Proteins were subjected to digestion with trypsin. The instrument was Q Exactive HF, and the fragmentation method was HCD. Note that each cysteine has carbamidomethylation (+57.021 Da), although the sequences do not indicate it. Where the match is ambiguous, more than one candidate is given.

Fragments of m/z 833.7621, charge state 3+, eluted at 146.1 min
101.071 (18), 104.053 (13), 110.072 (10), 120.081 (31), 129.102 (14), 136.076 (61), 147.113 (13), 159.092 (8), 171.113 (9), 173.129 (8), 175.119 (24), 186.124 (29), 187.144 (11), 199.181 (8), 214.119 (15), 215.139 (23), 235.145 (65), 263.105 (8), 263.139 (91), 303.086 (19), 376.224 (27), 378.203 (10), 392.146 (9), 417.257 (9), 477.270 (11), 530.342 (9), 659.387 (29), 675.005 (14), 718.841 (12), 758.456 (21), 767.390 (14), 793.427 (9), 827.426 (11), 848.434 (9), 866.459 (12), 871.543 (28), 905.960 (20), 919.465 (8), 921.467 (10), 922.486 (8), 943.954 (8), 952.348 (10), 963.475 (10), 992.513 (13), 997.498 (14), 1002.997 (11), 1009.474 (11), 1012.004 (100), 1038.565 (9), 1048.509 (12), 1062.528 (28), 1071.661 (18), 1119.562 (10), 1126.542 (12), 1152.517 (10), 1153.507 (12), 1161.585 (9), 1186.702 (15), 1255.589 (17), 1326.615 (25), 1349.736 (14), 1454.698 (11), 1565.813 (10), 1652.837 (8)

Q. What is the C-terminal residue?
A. Arginine [R].

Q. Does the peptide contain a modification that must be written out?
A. No, nothing to report.

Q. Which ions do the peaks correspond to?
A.
  136.076 Imm-Y
  175.119 y1
  187.144 LT-CO internal
  215.139 LT internal
  235.145 a2
  263.139 b2
  376.224 b3
  378.203 YLT internal
  417.257 y3
  477.270 b4
  530.342 y4
  659.387 y5
  758.456 y6
  871.543 y7
  905.960 y16++
  963.475 y17++
  1002.997 y18-H2O++
  1012.004 y18++
  1062.528 y19++
  1071.661 y9
  1186.702 y10
  1349.736 y11
  1565.813 y13
  1652.837 y14

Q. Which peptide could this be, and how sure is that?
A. VYLTPDGTSSEYDSILVEINKR [high, 99%]

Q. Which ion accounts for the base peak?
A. mz=1012.004; ion=y18++; description=the last 18 residues (PDGTSSEYDSILVEINKR), charge 2+